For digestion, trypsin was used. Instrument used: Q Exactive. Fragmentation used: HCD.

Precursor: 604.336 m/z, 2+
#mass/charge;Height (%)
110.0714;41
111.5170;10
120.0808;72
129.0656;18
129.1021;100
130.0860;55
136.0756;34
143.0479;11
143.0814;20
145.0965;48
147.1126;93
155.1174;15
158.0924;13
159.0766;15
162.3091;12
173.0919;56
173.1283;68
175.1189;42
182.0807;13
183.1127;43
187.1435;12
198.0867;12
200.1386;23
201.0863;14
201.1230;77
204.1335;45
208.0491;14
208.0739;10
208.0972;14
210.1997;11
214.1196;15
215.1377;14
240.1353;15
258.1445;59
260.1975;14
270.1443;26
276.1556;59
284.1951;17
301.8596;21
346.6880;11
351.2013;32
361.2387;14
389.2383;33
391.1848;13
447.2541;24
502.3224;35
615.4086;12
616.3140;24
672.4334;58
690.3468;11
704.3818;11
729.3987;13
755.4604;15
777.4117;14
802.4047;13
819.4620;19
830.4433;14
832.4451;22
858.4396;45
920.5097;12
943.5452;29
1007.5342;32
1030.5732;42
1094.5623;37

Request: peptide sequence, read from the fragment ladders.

With a charge of 2+, the precursor at m/z 604.336 amounts to 1206.657 Da as a neutral molecule.

y ions read from the C-terminal end; the starting point is water plus a proton (19.018):
y1 147.1126: +128.0948 = K
y2 276.1556: +129.0430 = E
y3 389.2383: +113.0827 = L/I
y4 502.3224: +113.0841 = L/I
y5 615.4086: +113.0862 = L/I
y6 672.4334: +57.0248 = G
y7 819.4620: +147.0286 = M(+15.99)
y8 920.5097: +101.0477 = T
y9 1007.5342: +87.0245 = S
Last y ion to whole peptide (MH+): 200.13 = a gap that could be L/I + S, or T + V

Putting the steps together: [200.13 Da]STM[+15.9949]GLLLEK. This is not a full sequence. Leu and Ile weigh the same, so both are written L.

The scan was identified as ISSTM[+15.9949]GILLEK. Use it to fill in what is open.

Gap 200.13 -> IS (200.116)
The peptide's calculated mass is 1206.653 Da.

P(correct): 0.99
Marked peaks: y1 +K at 147.1126; y2 +E at 276.1556; y3 +L at 389.2383; y4 +L at 502.3224; y5 +I at 615.4086; y6 +G at 672.4334; y7 +M[+15.9949] at 819.4620; y8 +T at 920.5097; y9 +S at 1007.5342; b2 +IS at 201.1230; y1-H2O at 129.1021; y1-NH3 at 130.0860; y2-H2O at 258.1445; y7-CH4SO at 755.4604; y9-CH4SO at 943.5452; y10-CH4SO at 1030.5732; b2-H2O at 183.1127; b3-H2O at 270.1443; a2 at 173.1283; GIL internal at 284.1951